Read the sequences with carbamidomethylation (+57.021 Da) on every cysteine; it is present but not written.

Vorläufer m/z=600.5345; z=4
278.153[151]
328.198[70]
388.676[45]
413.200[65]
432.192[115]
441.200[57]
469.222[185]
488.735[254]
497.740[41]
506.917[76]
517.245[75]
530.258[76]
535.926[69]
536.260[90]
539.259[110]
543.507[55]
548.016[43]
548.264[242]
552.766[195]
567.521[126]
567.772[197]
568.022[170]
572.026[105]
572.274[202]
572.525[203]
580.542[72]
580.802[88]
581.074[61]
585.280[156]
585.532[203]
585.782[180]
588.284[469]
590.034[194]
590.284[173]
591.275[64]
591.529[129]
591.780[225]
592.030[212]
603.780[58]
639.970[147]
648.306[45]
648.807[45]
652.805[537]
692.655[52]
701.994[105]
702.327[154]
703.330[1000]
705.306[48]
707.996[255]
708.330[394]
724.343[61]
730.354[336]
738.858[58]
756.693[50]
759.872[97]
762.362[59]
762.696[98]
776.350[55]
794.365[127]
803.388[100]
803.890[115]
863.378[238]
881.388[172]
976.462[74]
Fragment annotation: 703.33 [y13^2]; 652.81 [y12^2]; 588.28 [y11^2]; 708.33 [b20^3 13C]; 708.00 [b20^3]; 488.74 [b9-18^2]; 548.26 [b10^2]; 863.38 [b8-18]; 572.53 [y21^4 13C2]; 572.27 [y21^4 13C]; 552.77 [y10^2]; 469.22 [y13^3]; 881.39 [b8]; 278.15 [y2]; 803.89 [y15^2 13C]; 432.19 [b8-18^2]; 539.26 [b10-18^2]; 572.03 [y21^4]; 803.39 [y15^2]; 762.70 [y21^3 13C]; 759.87 [y14^2]; 536.26 [y15^3 13C]; 506.92 [y14^3]; 517.25 [y9^2]; 976.46 [b9-18]; 535.93 [y15^3]; 413.20 [y7^2]; 591.28 [y5]; 762.36 [y21^3]; 603.78 [b11-18^2]; 441.20 [b8^2]; 776.35 [b7-18]; 705.31 [b6-18]; 648.81 [b12^2 13C]; 648.31 [b12^2]; 388.68 [b7-18^2]; 497.74 [b9^2]
Call: [+43.0058]-APHWTSASLTEAAAHPHSPEMK - 0.30
Measured neutral mass: 2398.109 Da

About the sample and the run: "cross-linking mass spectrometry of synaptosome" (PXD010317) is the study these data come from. The biological material was derived from Mus musculus. Sample conditions: run type: fraction series; strain: C57BL/6; material: hippocampus; extract: synaptosome fraction; treatment: DSSO cross-linking; fraction: SCX fraction 17. Protein digestion was performed with trypsin. MS2 spectra: CID, acquired on LTQ Orbitrap Elite.